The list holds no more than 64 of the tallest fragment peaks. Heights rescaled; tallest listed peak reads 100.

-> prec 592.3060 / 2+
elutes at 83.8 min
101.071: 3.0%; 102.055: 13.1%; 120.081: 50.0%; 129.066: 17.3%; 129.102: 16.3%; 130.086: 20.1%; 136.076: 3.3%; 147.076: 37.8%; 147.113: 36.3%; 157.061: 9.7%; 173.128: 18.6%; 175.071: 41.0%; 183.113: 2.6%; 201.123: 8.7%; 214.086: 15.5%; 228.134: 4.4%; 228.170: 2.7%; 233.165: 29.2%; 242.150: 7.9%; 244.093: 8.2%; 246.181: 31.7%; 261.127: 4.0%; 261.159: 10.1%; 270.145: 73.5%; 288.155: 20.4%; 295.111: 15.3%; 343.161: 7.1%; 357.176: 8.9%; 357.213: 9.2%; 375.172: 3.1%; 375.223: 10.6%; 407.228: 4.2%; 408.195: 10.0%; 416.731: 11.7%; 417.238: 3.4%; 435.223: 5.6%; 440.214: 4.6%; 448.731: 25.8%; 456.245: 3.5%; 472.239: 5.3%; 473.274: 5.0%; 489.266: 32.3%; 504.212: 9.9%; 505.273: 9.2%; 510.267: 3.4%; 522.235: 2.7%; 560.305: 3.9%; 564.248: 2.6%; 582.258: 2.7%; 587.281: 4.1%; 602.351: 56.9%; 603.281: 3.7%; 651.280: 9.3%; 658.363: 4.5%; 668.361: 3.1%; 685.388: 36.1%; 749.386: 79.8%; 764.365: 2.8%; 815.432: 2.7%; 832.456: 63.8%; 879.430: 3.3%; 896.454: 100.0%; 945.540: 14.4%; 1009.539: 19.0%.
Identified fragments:
| m/z | ion |
|---|---|
| 147.113 | y1 +K |
| 246.181 | y2 +V |
| 375.223 | y3 +E |
| 489.266 | y4 +N |
| 602.351 | y5 +L |
| 749.386 | y6 +M[+15.9949] |
| 896.454 | y7 +F |
| 448.731 | y7^2+ |
| 1009.539 | y8 +L |
| 505.273 | y8^2+ |
| 175.071 | b2 +SS |
| 288.155 | b3 +L |
| 435.223 | b4 +F |
| 582.258 | b5 +M[+15.9949] |
| 129.102 | y1-H2O |
| 130.086 | y1-NH3 |
| 228.170 | y2-H2O |
| 357.213 | y3-H2O |
| 472.239 | y4-NH3 |
| 685.388 | y6-CH4SO |
| 832.456 | y7-CH4SO |
| 879.430 | y7-NH3 |
| 416.731 | y7-CH4SO^2+ |
| 440.214 | y7-NH3^2+ |
| 945.540 | y8-CH4SO |
| 473.274 | y8-CH4SO^2+ |
| 157.061 | b2-H2O |
| 270.145 | b3-H2O |
| 564.248 | b5-H2O |
| 147.076 | a2 |
| 407.228 | a4 |
| 560.305 | parent-CH4SO^2+ |
| 173.128 | SL-CO internal |
| 183.113 | SL-H2O internal |
| 201.123 | SL internal |
| 228.134 | LN internal |
| 233.165 | LF-CO internal |
| 244.093 | NE internal |
| 261.127 | M[+15.9949]L internal |
| 261.159 | LF internal |
| 295.111 | FM[+15.9949] internal |
| 343.161 | NEV internal |
| 357.176 | LNE internal |
| 375.172 | M[+15.9949]LN internal |
| 408.195 | LFM[+15.9949] internal |
| 456.245 | LNEV internal |
| 504.212 | M[+15.9949]LNE internal |
| 522.235 | FM[+15.9949]LN internal |
| 102.055 | E immonium |
| 120.081 | F immonium |
Putative peptide: SSLFM[+15.9949]LNEVK (0.99)
Theoretical neutral mass: 1182.5955 Da
Error: +1.7 ppm
Share of listed intensity explained: 92%
From protein: Kininogen-1 (KNG1, P01042)

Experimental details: Species sampled: Homo sapiens. Sample details: extract: depleted plasma, basic reversed-phase peptide fraction; fraction: 2. For these spectra the fragmentation method was HCD.